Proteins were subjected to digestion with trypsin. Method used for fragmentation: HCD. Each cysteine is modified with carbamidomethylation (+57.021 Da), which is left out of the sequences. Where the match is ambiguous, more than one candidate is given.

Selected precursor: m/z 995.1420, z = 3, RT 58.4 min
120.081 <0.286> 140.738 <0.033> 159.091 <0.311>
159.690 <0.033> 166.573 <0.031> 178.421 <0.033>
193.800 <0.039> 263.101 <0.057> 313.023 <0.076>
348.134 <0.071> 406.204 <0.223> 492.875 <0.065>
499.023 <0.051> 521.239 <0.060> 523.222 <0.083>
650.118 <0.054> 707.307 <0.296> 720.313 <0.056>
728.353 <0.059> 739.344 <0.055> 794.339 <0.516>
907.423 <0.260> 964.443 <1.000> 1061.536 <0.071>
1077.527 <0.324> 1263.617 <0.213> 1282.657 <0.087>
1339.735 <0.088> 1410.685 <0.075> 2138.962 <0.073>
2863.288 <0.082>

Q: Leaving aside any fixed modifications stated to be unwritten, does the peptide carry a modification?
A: Yes, the peptide bears oxidation on M4.

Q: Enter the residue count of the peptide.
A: Length: 25 residues.

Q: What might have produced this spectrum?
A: DFLM(ox)SQPLLMFSFFWLGLSWDSSGR (prob. 99%)

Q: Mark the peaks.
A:
- 120.081: immonium F
- 159.091: immonium W
- 263.101: b2
- 406.204: y4
- 523.222: b4
- 707.307: y6
- 794.339: y7
- 907.423: y8
- 964.443: y9
- 1061.536: b9
- 1077.527: y10
- 1263.617: y11
- 1410.685: y12

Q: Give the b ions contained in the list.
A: b2, b4 and b9.

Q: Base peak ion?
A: It is y9 at m/z 964.443: the last 9 residues (GLSWDSSGR), charge 1+.

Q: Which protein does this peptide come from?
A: C-type lectin domain family 12 member B (CLEC12B, Q2HXU8), residues 189 to 213.